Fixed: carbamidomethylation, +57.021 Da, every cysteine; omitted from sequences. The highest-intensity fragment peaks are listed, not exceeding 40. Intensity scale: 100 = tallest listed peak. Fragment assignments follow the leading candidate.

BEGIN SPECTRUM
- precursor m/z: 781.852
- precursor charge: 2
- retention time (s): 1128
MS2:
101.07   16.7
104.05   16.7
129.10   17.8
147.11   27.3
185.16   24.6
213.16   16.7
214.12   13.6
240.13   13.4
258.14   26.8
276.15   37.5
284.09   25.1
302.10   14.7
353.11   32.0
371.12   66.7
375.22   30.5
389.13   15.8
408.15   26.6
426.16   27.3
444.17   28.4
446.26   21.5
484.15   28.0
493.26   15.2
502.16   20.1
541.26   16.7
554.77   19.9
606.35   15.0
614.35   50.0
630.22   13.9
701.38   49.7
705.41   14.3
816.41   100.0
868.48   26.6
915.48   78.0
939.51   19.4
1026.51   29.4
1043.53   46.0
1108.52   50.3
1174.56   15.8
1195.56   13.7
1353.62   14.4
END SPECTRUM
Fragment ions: y_1 at 147.11, y_2 at 276.15, y_3 at 375.22, y_4 at 446.26, y_6 at 614.35, y_7 at 701.38, y_8 at 816.41, y_9 at 915.48, y_10 at 1043.53, y_11 at 1174.56, b_3 at 302.10, b_4 at 389.13, y_1-H2O at 129.10, y_2-H2O at 258.14, y_10-NH3 at 1026.51, b_3-H2O at 284.09, b_4-H2O at 371.12, b_5-H2O at 502.16, b_6-H2O at 630.22, int. PAA at 240.13, Imm-Q at 101.07, Imm-M at 104.05
Likeliest peptide: EGDSMQVDSPAAVEK (99%)
Elemental formula: C63H103N17O27S
Intensity explained: 65%
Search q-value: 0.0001
Order not fixed by the main ion series: E1-D3, P10-A11

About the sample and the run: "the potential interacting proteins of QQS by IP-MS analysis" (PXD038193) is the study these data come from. Source organism: Arabidopsis thaliana. Conditions of this sample: material: anthers; time: flower stage 12-15; genotype: QQS overexpression (35S:QQS-GFP); extract: anti-GFP immunoprecipitation. The protease used was trypsin. Fragment spectra were generated by HCD and measured on LTQ.